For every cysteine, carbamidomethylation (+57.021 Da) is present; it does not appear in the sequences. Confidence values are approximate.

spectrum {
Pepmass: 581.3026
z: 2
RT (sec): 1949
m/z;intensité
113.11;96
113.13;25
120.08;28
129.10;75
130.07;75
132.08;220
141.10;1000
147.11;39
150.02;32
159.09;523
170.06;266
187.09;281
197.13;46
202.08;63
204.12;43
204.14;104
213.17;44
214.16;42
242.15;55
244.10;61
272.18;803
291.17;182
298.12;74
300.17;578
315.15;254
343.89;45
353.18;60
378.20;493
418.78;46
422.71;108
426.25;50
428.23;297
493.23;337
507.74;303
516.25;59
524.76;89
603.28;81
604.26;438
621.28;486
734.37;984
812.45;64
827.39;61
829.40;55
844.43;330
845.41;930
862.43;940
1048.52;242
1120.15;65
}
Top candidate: IWQIQDSSGK, probability 0.99
Calculated mass: 1160.5826 Da; Precursor error: +6.9 ppm; Matched intensity: 74%; From protein: Collagen alpha-1(IX) chain (COL9A1, P20849); Position in protein: 130-139; Neutral mass: 1160.591 Da; Order not fixed by the main ion series: none
Ions assigned:
147.11	y1
204.14	y2
291.17	y3
378.20	y4
493.23	y5
621.28	y6
734.37	y7
862.43	y8
1048.52	y9
524.76	y9²⁺
300.17	b2
428.23	b3
129.10	y1-H2O
603.28	y6-H2O
604.26	y6-NH3
844.43	y8-H2O
845.41	y8-NH3
422.71	y8-H2O²⁺
516.25	y9-NH3²⁺
272.18	a2
214.16	int(QI-CO)
242.15	int(QI)
244.10	int(QD)
315.15	int(WQ)
159.09	immonium W

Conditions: Organism(s): Homo sapiens. Fragmentation was done with HCD.